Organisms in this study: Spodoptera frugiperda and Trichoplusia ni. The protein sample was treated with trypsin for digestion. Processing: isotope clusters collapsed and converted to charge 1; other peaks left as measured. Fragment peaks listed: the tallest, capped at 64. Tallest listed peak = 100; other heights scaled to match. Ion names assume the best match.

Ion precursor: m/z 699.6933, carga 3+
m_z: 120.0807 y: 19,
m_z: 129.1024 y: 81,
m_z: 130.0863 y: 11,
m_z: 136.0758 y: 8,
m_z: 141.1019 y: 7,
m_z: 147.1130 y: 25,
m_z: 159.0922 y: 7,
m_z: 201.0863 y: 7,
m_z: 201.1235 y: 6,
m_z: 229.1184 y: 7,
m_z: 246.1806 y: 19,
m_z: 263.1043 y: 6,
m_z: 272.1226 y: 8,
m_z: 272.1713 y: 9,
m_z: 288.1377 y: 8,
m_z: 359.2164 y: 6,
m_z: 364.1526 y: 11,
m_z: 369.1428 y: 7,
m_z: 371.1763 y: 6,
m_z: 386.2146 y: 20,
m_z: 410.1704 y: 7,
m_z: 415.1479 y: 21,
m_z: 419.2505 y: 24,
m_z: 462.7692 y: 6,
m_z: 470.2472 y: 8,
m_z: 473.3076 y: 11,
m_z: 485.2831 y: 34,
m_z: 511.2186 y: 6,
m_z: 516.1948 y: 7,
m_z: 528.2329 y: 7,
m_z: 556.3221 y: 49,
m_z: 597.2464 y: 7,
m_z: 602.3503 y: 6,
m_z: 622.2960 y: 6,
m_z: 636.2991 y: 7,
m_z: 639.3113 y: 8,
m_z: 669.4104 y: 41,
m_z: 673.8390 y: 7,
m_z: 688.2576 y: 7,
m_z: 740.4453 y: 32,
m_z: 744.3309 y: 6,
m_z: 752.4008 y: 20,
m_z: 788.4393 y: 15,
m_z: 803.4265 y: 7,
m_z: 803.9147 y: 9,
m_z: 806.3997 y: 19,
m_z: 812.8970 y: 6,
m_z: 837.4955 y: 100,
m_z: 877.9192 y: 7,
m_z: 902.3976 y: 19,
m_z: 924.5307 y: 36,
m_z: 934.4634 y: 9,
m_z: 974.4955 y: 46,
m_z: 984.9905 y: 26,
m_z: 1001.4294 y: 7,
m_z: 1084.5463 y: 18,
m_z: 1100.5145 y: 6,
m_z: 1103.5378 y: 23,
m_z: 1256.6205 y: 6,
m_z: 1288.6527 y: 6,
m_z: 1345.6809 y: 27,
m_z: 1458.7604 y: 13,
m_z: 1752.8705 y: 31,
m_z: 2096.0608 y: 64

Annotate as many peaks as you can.
120.08,imm F
129.10,y1-H2O
130.09,y1-NH3
147.11,y1
159.09,imm W
246.18,y2
364.15,internal-TDF
410.17,internal-DFF
473.31,y4
511.22,internal-TDFF
602.35,y5
622.30,b5-NH3
639.31,b5
752.40,b6
788.44,y6
803.43,y14 2+
812.90,b14 2+
934.46,y16 2+
974.50,y8
984.99,y17 2+
1103.54,y9
1288.65,y11
1345.68,y12
1458.76,y13
1752.87,y15

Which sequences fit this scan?
KTDFFIGGKEGEWEQVVK
Confidence: 0.99
Other possibilities: none

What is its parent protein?
Nuclear migration protein nudC (LOC113494922, A0A7E5VLS0, Trichoplusia ni), residues 37 to 54.